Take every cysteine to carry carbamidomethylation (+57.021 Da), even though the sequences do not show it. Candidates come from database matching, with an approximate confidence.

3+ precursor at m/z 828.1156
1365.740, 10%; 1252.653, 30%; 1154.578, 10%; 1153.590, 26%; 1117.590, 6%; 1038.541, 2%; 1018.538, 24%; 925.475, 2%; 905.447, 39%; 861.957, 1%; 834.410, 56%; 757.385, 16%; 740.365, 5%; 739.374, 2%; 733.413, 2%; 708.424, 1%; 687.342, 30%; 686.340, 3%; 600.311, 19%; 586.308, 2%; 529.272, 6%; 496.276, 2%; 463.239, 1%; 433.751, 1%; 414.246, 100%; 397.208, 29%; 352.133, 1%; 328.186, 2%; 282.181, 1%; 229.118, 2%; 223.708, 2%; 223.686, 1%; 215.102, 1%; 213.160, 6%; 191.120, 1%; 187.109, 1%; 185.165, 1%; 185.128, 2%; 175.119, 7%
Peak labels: y1 = 175.12 | b2 = 185.13 | internal-VL-CO = 185.17 | internal-DV-CO = 187.11 | internal-VL = 213.16 | internal-DV = 215.10 | internal-ID = 229.12 | internal-PAI = 282.18 | internal-IDV = 328.19 | internal-PAID = 397.21 | y4 = 414.25 | internal-PAIDV = 496.28 | y5 = 529.27 | y6 = 600.31 | b7 = 686.34 | y7 = 687.34 | b8-H2O = 739.37 | b8-NH3 = 740.37 | b8 = 757.39 | y8 = 834.41 | y9 = 905.45 | b10 = 925.48 | y10 = 1018.54 | y11 = 1117.59 | b12 = 1153.59 | b13 = 1252.65 | b14 = 1365.74
Best match: IATASNQAPAIDVLVLAFSADPAAR [firm, 99%]
Theoretical neutral mass: 2481.3227 Da | Precursor mass error: +0.9 ppm | Matched intensity: 94% | Backbone bonds with an ion: 15 of 24 | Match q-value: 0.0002 | Source protein: Acetyltransferase-like protein (NVIE_028850, A0A060HPV0) | Location: 8-32 | Taxon: Nitrososphaera viennensis | Order not shown by the fragments: I1-A2, T3-Q7, P9-A10, I11-D12, P22-A24

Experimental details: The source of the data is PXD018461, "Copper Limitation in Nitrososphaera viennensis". The sample material stems from Nitrososphaera viennensis EN76. Experimental condition: strain: EN76; material: cells; treatment: copper limitation (TETA chelator); time: 13 days; extract: TRIzol protein extract. Digested with trypsin. Data acquired on Q Exactive Plus. Charge deconvolution was applied to those fragments whose charge was readable.